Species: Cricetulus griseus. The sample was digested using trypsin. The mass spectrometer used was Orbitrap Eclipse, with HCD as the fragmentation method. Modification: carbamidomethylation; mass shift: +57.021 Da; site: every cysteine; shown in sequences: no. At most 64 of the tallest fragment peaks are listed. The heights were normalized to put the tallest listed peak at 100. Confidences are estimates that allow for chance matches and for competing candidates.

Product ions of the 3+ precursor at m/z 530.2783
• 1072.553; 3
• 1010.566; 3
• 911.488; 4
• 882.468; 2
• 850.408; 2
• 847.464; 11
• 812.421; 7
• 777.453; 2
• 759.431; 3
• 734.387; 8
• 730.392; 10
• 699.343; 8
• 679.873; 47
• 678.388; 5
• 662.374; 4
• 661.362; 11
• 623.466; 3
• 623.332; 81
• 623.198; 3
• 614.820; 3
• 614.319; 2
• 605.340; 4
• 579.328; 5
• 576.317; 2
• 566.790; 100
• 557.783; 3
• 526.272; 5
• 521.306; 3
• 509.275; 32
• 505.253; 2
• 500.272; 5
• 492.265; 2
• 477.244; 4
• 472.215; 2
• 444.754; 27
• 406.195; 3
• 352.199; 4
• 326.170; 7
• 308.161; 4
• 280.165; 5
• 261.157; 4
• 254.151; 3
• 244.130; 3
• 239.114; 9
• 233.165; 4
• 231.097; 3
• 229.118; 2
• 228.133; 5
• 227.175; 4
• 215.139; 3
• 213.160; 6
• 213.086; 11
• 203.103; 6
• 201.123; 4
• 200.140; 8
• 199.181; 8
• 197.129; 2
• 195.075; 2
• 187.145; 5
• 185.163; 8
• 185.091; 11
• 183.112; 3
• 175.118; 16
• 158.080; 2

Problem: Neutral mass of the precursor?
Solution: M = (m/z − 1.00728) × 3 = 1587.813 Da.

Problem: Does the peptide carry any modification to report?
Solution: Negative.

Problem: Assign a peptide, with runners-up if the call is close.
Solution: ETLLDEARPLFER (0.99)

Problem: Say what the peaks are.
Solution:
- y_1, 175.118
- y_5, 661.362
- y_7++, 444.754
- y_8++, 509.275
- y_9++, 566.790
- y_10++, 623.332
- y_11++, 679.873
- y_12++, 730.392
- b_2, 231.097
- y_8-H2O++, 500.272
- y_9-H2O++, 557.783
- y_10-H2O++, 614.319
- y_10-NH3++, 614.820
- b_2-H2O, 213.086
- b_3-H2O, 326.170
- b_12-NH3++, 699.343
- a_2, 203.103
- internal-TL-CO, 187.145
- internal-TL-H2O, 197.129
- internal-LL-CO, 199.181
- internal-LD-CO, 201.123
- internal-TL, 215.139
- internal-LL, 227.175
- internal-LD, 229.118
- internal-LF-CO, 233.165
- internal-LF, 261.157
- internal-DEAR, 472.215

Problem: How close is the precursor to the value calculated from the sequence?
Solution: A theoretical m/z of 530.2825 puts the error at -7.9 ppm.

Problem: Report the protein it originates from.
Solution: Deoxyhypusine hydroxylase (DOHH, G3HSJ6), residues 226 to 238 (other genes whose proteins hold it: 1).